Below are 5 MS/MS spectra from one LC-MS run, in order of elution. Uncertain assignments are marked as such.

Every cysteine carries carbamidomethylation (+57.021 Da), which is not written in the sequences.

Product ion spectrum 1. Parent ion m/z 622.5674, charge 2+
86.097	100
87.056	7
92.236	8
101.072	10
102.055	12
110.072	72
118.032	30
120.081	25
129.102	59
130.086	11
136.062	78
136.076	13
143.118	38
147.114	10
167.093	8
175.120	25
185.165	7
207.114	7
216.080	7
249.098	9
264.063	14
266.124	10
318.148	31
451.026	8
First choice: no confident match

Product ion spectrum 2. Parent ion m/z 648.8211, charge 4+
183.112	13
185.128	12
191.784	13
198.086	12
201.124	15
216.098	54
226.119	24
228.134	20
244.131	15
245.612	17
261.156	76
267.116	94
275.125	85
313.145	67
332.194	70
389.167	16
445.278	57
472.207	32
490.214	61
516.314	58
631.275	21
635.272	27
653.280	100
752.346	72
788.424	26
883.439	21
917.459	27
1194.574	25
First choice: no confident match

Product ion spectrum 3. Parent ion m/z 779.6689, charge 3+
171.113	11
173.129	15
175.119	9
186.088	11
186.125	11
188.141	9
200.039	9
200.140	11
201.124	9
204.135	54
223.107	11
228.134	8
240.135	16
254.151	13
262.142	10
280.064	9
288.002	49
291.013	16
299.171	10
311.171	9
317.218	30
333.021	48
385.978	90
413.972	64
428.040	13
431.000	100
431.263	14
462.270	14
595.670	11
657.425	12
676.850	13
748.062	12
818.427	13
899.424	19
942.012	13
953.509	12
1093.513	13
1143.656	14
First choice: no reliable match

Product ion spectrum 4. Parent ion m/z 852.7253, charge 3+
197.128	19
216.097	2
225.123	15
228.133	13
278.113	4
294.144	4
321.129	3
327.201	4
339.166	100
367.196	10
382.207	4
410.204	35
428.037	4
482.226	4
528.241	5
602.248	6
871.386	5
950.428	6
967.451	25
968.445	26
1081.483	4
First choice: none found

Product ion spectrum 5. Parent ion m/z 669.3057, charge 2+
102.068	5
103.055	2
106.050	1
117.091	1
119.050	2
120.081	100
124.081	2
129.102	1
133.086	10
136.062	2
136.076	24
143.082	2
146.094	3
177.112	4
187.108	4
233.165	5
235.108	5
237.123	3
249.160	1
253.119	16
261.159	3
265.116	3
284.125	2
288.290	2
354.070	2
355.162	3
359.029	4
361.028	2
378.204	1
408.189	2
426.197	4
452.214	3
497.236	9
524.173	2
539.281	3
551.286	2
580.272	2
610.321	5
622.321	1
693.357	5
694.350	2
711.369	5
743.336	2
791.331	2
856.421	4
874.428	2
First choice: AAVS(ph)DALTYLFS
Estimated probability: 0.99
Protein's organism: Bacillus subtilis
Fragment matches:
120.081 Imm-F
136.076 Imm-Y
253.119 y2
497.236 b6-H3PO4
711.369 b8-H3PO4
235.108 y2-H2O
610.321 b7-H3PO4
233.165 internal-LF-CO
426.197 b5-H3PO4
261.159 internal-LF
237.123 internal-TY-CO
265.116 internal-TY
874.428 b9-H3PO4
791.331 b8-H2O
354.070 internal-S(ph)DA
143.082 b2
524.173 b5
106.050 y1
378.204 internal-LTY

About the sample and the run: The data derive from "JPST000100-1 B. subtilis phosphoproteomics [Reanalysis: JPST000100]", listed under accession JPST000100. Species of origin: Bacillus subtilis. Experimental condition: extract: phosphopeptide enrichment. Digestion enzyme: trypsin. Instrument = TripleTOF 5600.